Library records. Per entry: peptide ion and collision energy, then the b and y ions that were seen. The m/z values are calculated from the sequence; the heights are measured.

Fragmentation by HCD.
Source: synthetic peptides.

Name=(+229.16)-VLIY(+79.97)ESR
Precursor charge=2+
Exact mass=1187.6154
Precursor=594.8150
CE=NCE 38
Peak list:
* (175.119,470) (y1)
* (262.151,999) (y2)
* (329.239,699) (b1)
* (391.194,40) (y3)
* (442.323,589) (b2)
* (555.407,500) (b3)
* (634.223,130) (y4)
* (747.307,140) (y5)
* (798.436,220) (b4)
* (860.391,470) (y6)
* (927.479,320) (b5)

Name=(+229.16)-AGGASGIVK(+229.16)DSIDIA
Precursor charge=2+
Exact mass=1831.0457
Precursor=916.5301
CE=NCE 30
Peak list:
* (301.207,60) (b1)
* (358.229,30) (b2)
* (415.250,20) (b3)
* (486.287,30) (b4)
* (573.319,20) (b5)
* (600.379,80) (b9^2+)
* (630.341,20) (b6)
* (657.893,390) (b10^2+)
* (701.409,110) (b11^2+)
* (743.425,40) (b7)
* (757.951,150) (b12^2+)
* (815.464,999) (b13^2+)
* (842.493,40) (b8)
* (872.006,340) (b14^2+)
* (990.567,30) (y7)
* (1089.635,20) (y8)
* (1259.741,10) (y10)
* (1346.773,20) (y11)
* (1474.831,10) (y13)
* (1531.853,30) (y14)

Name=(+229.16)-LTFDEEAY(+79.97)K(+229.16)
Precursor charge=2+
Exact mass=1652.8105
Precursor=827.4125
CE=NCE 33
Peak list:
* (343.254,719) (b1)
* (376.276,420) (y1)
* (444.302,450) (b2)
* (591.370,190) (b3)
* (619.305,200) (y2)
* (690.343,380) (y3)
* (706.397,999) (b4)
* (819.385,120) (y4)
* (835.440,300) (b5)
* (948.428,400) (y5)
* (964.482,320) (b6)
* (1035.520,140) (b7)
* (1063.455,210) (y6)
* (1210.523,180) (y7)
* (1278.549,110) (b8)
* (1311.571,340) (y8)

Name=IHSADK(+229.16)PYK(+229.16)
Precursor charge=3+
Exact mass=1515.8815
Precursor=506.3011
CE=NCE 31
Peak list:
* (251.150,320) (b2)
* (338.182,40) (b3)
* (376.276,100) (y1)
* (441.256,100) (b6^2+)
* (497.328,160) (y4^2+)
* (554.842,40) (y5^2+)
* (590.361,180) (y6^2+)
* (633.877,999) (y7^2+)
* (636.392,140) (y3)
* (702.406,30) (y8^2+)

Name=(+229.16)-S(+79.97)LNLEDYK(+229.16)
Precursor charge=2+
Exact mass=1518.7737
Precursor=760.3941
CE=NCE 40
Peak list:
* (376.276,410) (y1)
* (397.169,190) (b1)
* (539.339,999) (y2)
* (624.296,60) (b3)
* (654.366,270) (y3)
* (737.380,20) (b4)
* (783.409,190) (y4)
* (866.422,30) (b5)
* (896.493,120) (y5)
* (981.449,40) (b6)
* (1010.536,100) (y6)
* (1123.620,70) (y7)

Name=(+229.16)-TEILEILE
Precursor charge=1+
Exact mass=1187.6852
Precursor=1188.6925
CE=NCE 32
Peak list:
* (331.218,90) (b1)
* (460.260,430) (b2)
* (573.345,420) (b3)
* (686.429,350) (b4)
* (815.471,999) (b5)
* (928.555,460) (b6)
* (1041.639,170) (b7)

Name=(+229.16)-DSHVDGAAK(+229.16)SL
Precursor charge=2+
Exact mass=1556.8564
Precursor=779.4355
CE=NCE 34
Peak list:
* (110.071,40) (immonium H)
* (345.197,509) (b1)
* (432.229,270) (b2)
* (563.825,60) (y9^2+)
* (569.288,589) (b3)
* (576.392,160) (y3)
* (607.341,40) (y10^2+)
* (647.429,190) (y4)
* (668.357,280) (b4)
* (670.372,490) (b9^2+)
* (713.888,200) (b10^2+)
* (718.466,80) (y5)
* (775.488,999) (y6)
* (783.383,939) (b5)
* (840.405,90) (b6)
* (890.514,450) (y7)
* (911.442,120) (b7)
* (982.479,130) (b8)
* (989.583,310) (y8)
* (1126.642,150) (y9)
* (1213.674,210) (y10)

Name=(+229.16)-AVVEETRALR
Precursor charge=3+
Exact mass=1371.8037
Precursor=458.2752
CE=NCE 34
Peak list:
* (175.119,150) (y1)
* (258.174,10) (y4^2+)
* (288.203,20) (y2)
* (301.207,60) (b1)
* (308.698,999) (y5^2+)
* (359.240,60) (y3)
* (373.219,180) (y6^2+)
* (400.276,180) (b2)
* (487.275,20) (y8^2+)
* (499.344,120) (b3)
* (507.793,40) (b7^2+)
* (536.809,30) (y9^2+)
* (543.311,30) (b8^2+)
* (599.853,50) (b9^2+)
* (628.387,100) (b4)
* (757.429,90) (b5)

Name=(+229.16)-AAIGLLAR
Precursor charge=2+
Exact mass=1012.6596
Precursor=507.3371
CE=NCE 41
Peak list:
* (175.119,769) (y1)
* (246.156,90) (y2)
* (301.207,270) (b1)
* (357.237,20) (y7^2+)
* (359.240,60) (y3)
* (372.244,380) (b2)
* (472.324,50) (y4)
* (485.328,210) (b3)
* (529.346,120) (y5)
* (542.350,999) (b4)
* (642.430,90) (y6)
* (655.434,759) (b5)
* (713.467,160) (y7)
* (768.518,170) (b6)

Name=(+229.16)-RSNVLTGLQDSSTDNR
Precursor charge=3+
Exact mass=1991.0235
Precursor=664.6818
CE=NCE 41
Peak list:
* (175.119,240) (y1)
* (193.639,40) (b1^2+)
* (237.155,30) (b2^2+)
* (289.162,999) (y2)
* (294.177,290) (b3^2+)
* (343.711,150) (b4^2+)
* (400.253,170) (b5^2+)
* (404.189,50) (y3)
* (450.777,110) (b6^2+)
* (473.303,20) (b2)
* (479.288,300) (b7^2+)
* (505.237,60) (y4)
* (535.830,70) (b8^2+)
* (587.346,110) (b3)
* (592.269,90) (y5)
* (599.859,40) (b9^2+)
* (657.372,90) (b10^2+)
* (679.301,340) (y6)
* (686.415,130) (b4)
* (700.888,10) (b11^2+)
* (794.328,170) (y7)
* (799.499,60) (b5)
* (900.546,20) (b6)
* (922.386,80) (y8)
* (957.568,130) (b7)
* (1035.470,20) (y9)
* (1070.652,20) (b8)
* (1092.492,40) (y10)
* (1193.539,30) (y11)

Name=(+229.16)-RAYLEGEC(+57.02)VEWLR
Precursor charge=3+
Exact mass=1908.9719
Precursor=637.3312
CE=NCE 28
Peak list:
* (175.119,939) (y1)
* (193.639,80) (b1^2+)
* (229.158,60) (b2^2+)
* (288.203,150) (y2)
* (310.690,110) (b3^2+)
* (367.232,120) (b4^2+)
* (431.753,589) (b5^2+)
* (460.264,180) (b6^2+)
* (474.282,509) (y3)
* (524.785,490) (b7^2+)
* (603.325,989) (y4)
* (604.800,639) (b8^2+)
* (620.372,70) (b3)
* (654.334,280) (b9^2+)
* (702.393,440) (y5)
* (718.856,999) (b10^2+)
* (733.456,50) (b4)
* (811.895,170) (b11^2+)
* (862.424,569) (y6)
* (868.437,140) (b12^2+)
* (919.520,70) (b6)
* (991.467,120) (y7)
* (1048.488,649) (y8)
* (1177.531,200) (y9)
* (1208.593,100) (b8)
* (1290.615,70) (y10)
* (1436.704,100) (b10)

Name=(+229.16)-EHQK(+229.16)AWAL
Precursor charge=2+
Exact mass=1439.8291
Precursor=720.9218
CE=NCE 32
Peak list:
* (359.213,330) (b1)
* (389.218,10) (y3)
* (491.298,360) (b4^2+)
* (496.272,150) (b2)
* (526.816,699) (b5^2+)
* (541.819,120) (y7^2+)
* (619.856,999) (b6^2+)
* (624.330,130) (b3)
* (655.375,859) (b7^2+)
* (817.513,130) (y5)
* (945.572,110) (y6)
* (981.588,20) (b4)
* (1052.625,30) (b5)
* (1082.631,170) (y7)